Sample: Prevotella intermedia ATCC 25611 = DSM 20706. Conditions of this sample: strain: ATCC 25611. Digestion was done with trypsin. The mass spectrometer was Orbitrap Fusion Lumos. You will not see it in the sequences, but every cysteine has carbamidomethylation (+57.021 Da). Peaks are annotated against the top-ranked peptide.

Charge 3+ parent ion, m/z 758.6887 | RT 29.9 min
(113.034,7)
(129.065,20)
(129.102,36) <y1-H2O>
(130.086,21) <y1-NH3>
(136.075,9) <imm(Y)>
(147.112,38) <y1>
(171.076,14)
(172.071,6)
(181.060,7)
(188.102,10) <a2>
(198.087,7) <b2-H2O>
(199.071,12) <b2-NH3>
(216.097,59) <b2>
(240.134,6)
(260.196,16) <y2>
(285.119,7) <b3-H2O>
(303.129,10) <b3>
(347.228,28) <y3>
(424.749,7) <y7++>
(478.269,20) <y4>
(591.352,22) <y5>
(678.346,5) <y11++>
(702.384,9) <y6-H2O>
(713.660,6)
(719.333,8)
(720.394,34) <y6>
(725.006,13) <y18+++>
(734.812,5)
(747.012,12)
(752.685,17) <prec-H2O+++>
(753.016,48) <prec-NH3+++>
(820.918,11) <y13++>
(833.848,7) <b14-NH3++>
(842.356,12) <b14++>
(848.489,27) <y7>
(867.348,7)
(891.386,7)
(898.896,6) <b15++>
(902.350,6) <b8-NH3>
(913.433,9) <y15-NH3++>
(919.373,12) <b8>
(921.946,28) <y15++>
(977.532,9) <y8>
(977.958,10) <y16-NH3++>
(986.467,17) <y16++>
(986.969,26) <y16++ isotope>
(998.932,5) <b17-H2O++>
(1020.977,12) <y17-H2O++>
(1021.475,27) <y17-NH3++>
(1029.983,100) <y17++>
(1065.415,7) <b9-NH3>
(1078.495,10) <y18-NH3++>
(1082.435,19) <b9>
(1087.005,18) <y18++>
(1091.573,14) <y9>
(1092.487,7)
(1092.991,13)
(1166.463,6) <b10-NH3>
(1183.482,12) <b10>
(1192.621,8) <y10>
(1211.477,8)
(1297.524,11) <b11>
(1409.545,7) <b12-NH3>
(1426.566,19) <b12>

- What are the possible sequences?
  TNSESDREYTNEKELMSLK
Estimated confidence: 99%